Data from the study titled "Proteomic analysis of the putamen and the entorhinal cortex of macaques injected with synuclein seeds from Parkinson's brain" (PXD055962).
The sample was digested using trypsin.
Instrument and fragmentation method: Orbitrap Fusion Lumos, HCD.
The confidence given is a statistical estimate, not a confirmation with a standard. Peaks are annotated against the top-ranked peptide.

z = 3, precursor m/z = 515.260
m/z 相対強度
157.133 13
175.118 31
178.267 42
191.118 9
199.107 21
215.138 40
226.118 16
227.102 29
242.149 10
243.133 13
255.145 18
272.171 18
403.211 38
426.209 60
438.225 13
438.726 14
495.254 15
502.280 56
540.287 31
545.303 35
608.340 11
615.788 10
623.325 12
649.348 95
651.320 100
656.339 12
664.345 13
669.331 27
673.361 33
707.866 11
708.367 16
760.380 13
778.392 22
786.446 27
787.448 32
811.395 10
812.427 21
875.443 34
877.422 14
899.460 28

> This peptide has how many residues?
13 residues long.

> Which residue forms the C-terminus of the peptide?
Arginine, written R.

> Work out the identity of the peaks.
ion	m/z
y1 +R	175.118
y2 +P	272.171
y3 +M	403.211
y4 +V	502.280
y5 +F	649.348
y6 +E	778.392
y7 +P	875.443
y7++	438.225
y11++	664.345
y12++ +S	707.866
b6	669.331
y2-NH3	255.145
y4-NH3++	243.133
y6-H2O	760.380
b4-H2O	426.209
b6-H2O	651.320
b8-H2O	877.422
internal PE-CO	199.107
internal PQ	226.118
internal PE	227.102
y7++ 13C	438.726
y12++ 13C	708.367

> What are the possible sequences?
ESARPQPEFVMPR, very strong

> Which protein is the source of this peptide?
ATCAY kinesin light chain interacting caytaxin (ATCAY, A0A0A0MWS6, Papio anubis), residues 333 to 345.

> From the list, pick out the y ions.
y1, y2, y3, y4, y5, y6, y7, y11 and y12.